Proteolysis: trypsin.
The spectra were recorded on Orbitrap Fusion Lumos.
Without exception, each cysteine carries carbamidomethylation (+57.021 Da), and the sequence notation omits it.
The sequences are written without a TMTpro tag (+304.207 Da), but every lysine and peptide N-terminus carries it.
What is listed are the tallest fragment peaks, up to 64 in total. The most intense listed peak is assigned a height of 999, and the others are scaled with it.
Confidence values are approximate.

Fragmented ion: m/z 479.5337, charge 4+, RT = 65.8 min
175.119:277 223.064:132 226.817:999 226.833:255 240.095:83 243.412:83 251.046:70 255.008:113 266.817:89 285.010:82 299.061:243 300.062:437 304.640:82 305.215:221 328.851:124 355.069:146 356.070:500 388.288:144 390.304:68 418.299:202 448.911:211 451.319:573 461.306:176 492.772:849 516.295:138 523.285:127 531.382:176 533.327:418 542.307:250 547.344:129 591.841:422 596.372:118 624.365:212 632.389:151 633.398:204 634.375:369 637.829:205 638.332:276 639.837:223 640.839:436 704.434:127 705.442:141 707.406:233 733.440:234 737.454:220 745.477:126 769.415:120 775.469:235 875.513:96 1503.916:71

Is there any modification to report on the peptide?
None.

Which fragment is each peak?
* 175.12 = y1
* 305.22 = cleaved tag
* 328.85 = y8+++
* 390.30 = a1
* 418.30 = b1
* 492.77 = y8++
* 516.30 = y4
* 533.33 = b2
* 542.31 = y9++
* 591.84 = y10++
* 634.38 = b3
* 705.44 = a4
* 733.44 = b4
* 769.42 = y6-NH3

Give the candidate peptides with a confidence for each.
LDTVVVPTNRPMIR 99%

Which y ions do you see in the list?
y1, y4, y8, y9 and y10.

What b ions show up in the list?
b1, b2, b3 and b4.

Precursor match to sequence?
Error +0.6 ppm vs. calculated m/z 479.5334.